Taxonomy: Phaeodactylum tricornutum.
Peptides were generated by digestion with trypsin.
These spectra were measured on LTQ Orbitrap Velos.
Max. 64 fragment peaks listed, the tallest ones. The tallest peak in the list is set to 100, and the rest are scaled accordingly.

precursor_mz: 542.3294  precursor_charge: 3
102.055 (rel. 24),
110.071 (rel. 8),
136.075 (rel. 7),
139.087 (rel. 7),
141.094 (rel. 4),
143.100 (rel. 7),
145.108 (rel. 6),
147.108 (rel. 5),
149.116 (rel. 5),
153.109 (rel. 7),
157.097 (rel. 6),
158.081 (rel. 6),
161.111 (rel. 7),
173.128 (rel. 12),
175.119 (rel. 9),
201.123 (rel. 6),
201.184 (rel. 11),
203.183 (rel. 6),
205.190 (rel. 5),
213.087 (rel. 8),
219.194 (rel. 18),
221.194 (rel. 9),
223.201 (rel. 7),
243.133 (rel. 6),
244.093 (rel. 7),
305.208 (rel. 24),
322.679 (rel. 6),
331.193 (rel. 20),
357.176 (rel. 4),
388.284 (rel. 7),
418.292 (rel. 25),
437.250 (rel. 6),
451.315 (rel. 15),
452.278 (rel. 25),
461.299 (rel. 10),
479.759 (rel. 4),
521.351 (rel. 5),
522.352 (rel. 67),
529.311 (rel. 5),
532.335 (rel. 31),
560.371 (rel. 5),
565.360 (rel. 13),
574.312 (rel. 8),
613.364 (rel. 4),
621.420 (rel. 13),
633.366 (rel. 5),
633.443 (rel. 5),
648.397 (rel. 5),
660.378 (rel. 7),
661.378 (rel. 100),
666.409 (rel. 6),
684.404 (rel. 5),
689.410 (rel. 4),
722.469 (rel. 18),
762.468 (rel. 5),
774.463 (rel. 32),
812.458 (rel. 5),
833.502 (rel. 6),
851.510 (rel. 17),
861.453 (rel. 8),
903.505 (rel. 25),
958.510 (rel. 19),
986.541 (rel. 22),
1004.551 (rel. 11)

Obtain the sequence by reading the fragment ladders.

Precursor m/z 542.3294 at 3+ works out to 1623.966 Da neutral mass.

Reading from the C-terminal end, the y series starts at water plus a proton (19.018):
y2 522.352: +503.334 = possibly A + K(+304.21) (order not shown)
y3 621.420: +99.068 = V
y4 722.469: +101.049 = T
y5 851.510: +129.041 = E
From the last y ion to the whole peptide (MH+): 773.46 = a stretch that the mass alone does not identify

b ions: N-terminus first, starting mass one proton (1.007):
b1 418.292: +417.285 = L/I with the terminal +304.21
b2 532.335: +114.043 = N
b3 661.378: +129.043 = E
b4 774.463: +113.085 = L/I
b5 903.505: +129.042 = E
b6 1004.551: +101.046 = T
From the final b ion to the whole peptide (MH+ minus water): 602.41 = a stretch that the mass alone does not identify

Result: (itraq8)-LNELETV<gap 503.334>, incomplete where a mass is shown. Any L could be I.

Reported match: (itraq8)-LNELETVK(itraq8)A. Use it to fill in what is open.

The gap of 503.334 is K(itraq8)A, calculated 503.337.
Whole peptide: calculated 1623.966 Da, measured 1623.966.

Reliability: very strong, 99%
Matched peaks:
mz,ion
102.055,Imm-E
173.128,int TV-CO
201.123,int TV
243.133,int EL
244.093,int NE
357.176,int NEL
418.292,b1
522.352,y2
532.335,b2
621.420,y3
661.378,b3
722.469,y4
774.463,b4
833.502,y5-H2O
851.510,y5
903.505,b5
986.541,b6-H2O
1004.551,b6